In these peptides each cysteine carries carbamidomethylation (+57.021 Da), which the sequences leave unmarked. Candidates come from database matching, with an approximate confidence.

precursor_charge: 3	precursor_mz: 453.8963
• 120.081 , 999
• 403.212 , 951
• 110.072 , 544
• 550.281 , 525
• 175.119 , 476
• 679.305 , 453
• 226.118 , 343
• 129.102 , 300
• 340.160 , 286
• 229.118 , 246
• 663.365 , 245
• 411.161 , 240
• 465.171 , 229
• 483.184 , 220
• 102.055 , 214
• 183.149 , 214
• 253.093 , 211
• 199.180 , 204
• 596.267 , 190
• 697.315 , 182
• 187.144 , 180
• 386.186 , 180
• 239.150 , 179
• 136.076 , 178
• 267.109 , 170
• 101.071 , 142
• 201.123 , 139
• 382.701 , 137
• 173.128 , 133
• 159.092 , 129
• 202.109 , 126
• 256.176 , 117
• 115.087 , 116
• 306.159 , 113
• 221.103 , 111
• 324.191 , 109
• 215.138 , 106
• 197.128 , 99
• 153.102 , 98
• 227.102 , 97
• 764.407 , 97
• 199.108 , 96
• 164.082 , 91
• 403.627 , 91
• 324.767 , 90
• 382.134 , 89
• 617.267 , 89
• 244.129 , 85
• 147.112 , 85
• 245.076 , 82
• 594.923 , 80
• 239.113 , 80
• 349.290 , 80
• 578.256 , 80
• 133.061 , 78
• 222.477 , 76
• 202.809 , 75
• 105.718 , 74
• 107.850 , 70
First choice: HEDTLTLFPMR (very strong, 99%)
Molecular formula: C60H94N16O18S | Theoretical neutral mass: 1358.6653 Da | Precursor mass error: +1.3 ppm | Bond coverage: 9 of 10 | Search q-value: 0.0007 | Protein match: Coagulation factor V (F5, P12259) | Location: 637-647 | Measured neutral mass: 1358.667 Da | Stretches of unproven order: H1-E2
Peak annotations:
- Imm-E, 102.055
- Imm-H, 110.072
- Imm-F, 120.081
- y(1), 175.119
- int(TL-28), 187.144
- int(TL-18), 197.128
- y(3)(2+), 202.109
- int(TL), 215.138
- a(2), 239.113
- int(ED), 245.076
- b(2), 267.109
- y(2), 306.159
- b(6)-18(2+), 340.160
- b(3), 382.134
- y(3)-17, 386.186
- y(3), 403.212
- b(4)-18, 465.171
- b(4), 483.184
- y(4), 550.281
- b(5)-18, 578.256
- b(5), 596.267
- y(5), 663.365
- b(6)-18, 679.305
- b(6), 697.315
- y(6), 764.407

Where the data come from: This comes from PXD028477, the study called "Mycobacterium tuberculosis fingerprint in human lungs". Organisms in this study: Homo sapiens and Mycobacterium tuberculosis H37Rv. Recorded for this sample: material: exhaled breath condensate; extract: total protein, trypsin digest. The peptides result from digestion with trypsin. The measurements were made on Q Exactive HF-X.